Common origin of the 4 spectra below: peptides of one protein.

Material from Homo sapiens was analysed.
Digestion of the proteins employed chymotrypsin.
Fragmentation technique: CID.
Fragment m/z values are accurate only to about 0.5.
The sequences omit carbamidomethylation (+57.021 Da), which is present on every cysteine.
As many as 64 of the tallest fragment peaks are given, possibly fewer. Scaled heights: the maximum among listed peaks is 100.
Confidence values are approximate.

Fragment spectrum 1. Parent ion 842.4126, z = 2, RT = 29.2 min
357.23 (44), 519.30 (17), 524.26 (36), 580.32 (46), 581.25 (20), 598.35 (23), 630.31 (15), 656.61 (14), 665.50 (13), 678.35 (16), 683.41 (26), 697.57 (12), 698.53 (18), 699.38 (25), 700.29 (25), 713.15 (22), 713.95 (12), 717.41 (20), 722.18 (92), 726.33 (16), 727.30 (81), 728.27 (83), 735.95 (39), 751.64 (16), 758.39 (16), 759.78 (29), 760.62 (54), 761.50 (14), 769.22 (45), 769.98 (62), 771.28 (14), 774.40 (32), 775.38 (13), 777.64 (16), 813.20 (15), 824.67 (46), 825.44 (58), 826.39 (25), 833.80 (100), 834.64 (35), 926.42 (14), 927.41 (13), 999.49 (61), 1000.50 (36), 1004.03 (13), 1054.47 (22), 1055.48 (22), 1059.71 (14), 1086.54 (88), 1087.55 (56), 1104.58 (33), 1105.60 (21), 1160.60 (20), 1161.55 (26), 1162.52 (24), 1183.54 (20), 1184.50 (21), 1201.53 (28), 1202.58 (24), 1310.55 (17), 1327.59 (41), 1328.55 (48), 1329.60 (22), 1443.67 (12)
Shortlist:
  LQLQDSPQGHGNSRF [very strong]
Assignments:
580.32  y5
598.35  b5
665.50  y12^2+
699.38  y6-H2O
700.29  y6-NH3
717.41  y6
722.18  y13^2+
774.40  y7
775.38  y7 M+1
833.80  p-H2O^2+
999.49  y9
1000.50  y9 M+1
1086.54  y10
1087.55  y10 M+1
1104.58  b10
1105.60  b10 M+1
1161.55  b11
1183.54  y11-H2O
1184.50  y11-NH3
1201.53  y11
1202.58  y11 M+1
1329.60  y12

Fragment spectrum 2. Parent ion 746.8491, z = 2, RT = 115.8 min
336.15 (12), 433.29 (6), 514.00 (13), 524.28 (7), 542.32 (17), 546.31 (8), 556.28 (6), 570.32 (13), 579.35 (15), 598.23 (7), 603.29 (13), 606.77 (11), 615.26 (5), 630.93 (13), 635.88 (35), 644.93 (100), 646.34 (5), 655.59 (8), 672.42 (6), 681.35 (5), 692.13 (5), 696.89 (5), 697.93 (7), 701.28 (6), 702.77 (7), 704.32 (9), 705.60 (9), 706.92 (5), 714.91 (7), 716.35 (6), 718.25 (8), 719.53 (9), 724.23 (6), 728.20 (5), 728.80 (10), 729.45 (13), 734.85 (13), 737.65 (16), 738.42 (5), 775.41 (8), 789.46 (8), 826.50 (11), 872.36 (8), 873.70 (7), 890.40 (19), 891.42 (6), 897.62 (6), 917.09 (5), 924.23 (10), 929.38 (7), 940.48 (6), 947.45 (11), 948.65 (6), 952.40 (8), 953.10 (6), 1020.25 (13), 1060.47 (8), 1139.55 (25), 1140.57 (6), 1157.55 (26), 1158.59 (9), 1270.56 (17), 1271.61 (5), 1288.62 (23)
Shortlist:
  EFRVGDADGPLMW [very strong]
Assignments:
336.15  y2
433.29  b3
546.31  y4
579.35  b11^2+
603.29  y5
635.88  b12-H2O^2+
644.93  b12^2+
704.32  b6
718.25  y6
775.41  b7
789.46  y7
872.36  b8-H2O
890.40  b8
891.42  b8 M+1
929.38  b9-H2O
947.45  b9
1060.47  y10
1139.55  b11-H2O
1157.55  b11
1158.59  b11 M+1
1270.56  b12-H2O
1288.62  b12

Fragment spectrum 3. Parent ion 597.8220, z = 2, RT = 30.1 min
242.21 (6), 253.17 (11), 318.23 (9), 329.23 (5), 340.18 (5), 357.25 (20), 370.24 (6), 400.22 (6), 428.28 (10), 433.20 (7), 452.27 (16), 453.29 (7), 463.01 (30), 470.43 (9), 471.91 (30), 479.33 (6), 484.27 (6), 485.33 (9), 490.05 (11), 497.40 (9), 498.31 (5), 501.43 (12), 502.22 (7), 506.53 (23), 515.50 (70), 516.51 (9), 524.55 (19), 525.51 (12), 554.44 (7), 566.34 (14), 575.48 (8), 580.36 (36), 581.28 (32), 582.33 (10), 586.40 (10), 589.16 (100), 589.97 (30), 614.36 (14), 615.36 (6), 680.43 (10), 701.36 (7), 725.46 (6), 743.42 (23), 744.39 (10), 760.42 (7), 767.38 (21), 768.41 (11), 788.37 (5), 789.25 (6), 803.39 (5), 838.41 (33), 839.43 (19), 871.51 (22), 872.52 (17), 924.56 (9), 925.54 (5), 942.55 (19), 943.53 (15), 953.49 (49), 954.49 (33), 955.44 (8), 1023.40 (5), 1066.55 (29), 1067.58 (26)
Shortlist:
  KIDASVEKASF [very strong]
Assignments:
242.21  b2
253.17  y2
329.23  a3
340.18  b3-NH3
357.25  b3
400.22  a4
428.28  b4
452.27  y4
471.91  b9^2+
515.50  b10^2+ or b5
581.28  y5
582.33  y5 M+1
586.40  a6
589.16  p-H2O^2+
614.36  b6
615.36  b6 M+1
680.43  y6
725.46  b7-H2O
743.42  b7
744.39  b7 M+1
767.38  y7
768.41  y7 M+1
838.41  y8
839.43  y8 M+1
871.51  b8
924.56  b9-H2O
942.55  b9
943.53  b9 M+1
953.49  y9
954.49  y9 M+1
1066.55  y10

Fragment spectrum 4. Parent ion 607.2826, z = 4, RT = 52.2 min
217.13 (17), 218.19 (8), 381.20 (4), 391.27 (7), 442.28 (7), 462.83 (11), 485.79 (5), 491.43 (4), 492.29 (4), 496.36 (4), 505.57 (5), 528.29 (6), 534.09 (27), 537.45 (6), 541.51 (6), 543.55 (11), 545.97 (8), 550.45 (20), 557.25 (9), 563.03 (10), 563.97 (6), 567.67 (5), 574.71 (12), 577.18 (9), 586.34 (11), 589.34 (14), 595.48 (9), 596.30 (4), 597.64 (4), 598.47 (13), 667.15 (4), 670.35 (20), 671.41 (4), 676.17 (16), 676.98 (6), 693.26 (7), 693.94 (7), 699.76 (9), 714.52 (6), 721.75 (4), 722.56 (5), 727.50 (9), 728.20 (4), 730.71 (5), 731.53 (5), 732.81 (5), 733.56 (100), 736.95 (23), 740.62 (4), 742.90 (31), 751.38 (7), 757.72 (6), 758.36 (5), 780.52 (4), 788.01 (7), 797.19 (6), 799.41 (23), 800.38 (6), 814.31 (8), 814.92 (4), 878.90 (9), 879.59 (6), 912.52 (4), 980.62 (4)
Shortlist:
  SLEHHDDCNKDYLEIRDGPL [very strong]
Assignments:
543.55  b13^3+
557.25  y5
586.34  b5-H2O or b14^3+
670.35  y6
671.41  y6 M+1
676.17  b11^2+ or b16^3+
699.76  y17^3+
733.56  b18^3+
742.90  y18^3+
757.72  b12^2+
799.41  y7
800.38  y7 M+1
814.31  b13^2+
878.90  b14^2+
912.52  y8
980.62  y16^2+

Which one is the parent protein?
Cubilin (CUBN, O60494).